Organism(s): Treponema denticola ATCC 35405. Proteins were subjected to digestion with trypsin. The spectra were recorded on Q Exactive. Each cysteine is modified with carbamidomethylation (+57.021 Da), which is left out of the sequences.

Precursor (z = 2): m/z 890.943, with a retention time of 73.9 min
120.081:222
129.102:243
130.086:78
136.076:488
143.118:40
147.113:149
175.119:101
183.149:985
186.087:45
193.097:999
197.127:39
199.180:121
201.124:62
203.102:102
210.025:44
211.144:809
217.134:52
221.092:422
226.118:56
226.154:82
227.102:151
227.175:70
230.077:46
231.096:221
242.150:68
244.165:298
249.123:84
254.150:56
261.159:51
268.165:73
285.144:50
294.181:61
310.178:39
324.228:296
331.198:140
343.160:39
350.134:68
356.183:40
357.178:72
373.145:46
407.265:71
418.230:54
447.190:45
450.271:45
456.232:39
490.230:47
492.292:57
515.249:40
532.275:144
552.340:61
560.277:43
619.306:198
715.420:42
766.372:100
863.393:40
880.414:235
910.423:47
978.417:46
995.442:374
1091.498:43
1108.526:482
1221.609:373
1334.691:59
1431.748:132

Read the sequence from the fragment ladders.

The precursor is at m/z 890.943, its charge is 2+, and its neutral mass is 1779.871 Da.

Beginning at water plus a proton (19.018), read the y ions from the C-terminus:
y1 147.113: +128.095 = K
y2 244.165: +97.052 = P
y3 331.198: +87.033 = S
y4 418.230: +87.032 = S
y5 532.275: +114.045 = N
y6 619.306: +87.031 = S
y7 766.372: +147.066 = F
y8 880.414: +114.042 = N
y9 995.442: +115.028 = D
y10 1108.526: +113.084 = L/I
y11 1221.609: +113.083 = L/I
y12 1334.691: +113.082 = L/I
y13 1431.748: +97.057 = P
From the end of the y ladder to the whole peptide (MH+): 349.13 = a gap, perhaps W + Y

We read the b series from the N-terminus, starting from a proton (1.007):
b2 221.092: +220.085 = a gap, perhaps G + Y
b3 350.134: +129.042 = E
b4 447.190: +97.056 = P

These singly charged ions give only part of the sequence: [gap 220.085]EPLLLDNFSNSSPK. Read L as L or I.

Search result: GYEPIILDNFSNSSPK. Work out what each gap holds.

GY accounts for the 220.085 gap (calc. 220.085).
Calculated mass 1779.868 Da; observed 1779.871 Da.

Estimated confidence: high, 99%
Explained peaks: 120.08: immonium F, 129.10: y1-H2O, 130.09: y1-NH3, 136.08: immonium Y, 147.11: y1, 183.15: int(PI-CO), 193.10: a2, 199.18: int(II-CO), 211.14: int(PI), 221.09: b2, 226.15: y2-H2O, 227.10: int(EP), 227.18: int(II), 230.08: int(DN), 244.17: y2, 324.23: int(PII), 331.20: y3, 343.16: int(LDN), 350.13: b3, 418.23: y4, 447.19: b4, 490.23: int(LDNF), 515.25: y5-NH3, 532.28: y5, 552.34: int(PIILD), 619.31: y6, 766.37: y7, 863.39: y8-NH3, 880.41: y8, 978.42: y9-NH3, 995.44: y9, 1091.50: y10-NH3, 1108.53: y10, 1221.61: y11, 1334.69: y12, 1431.75: y13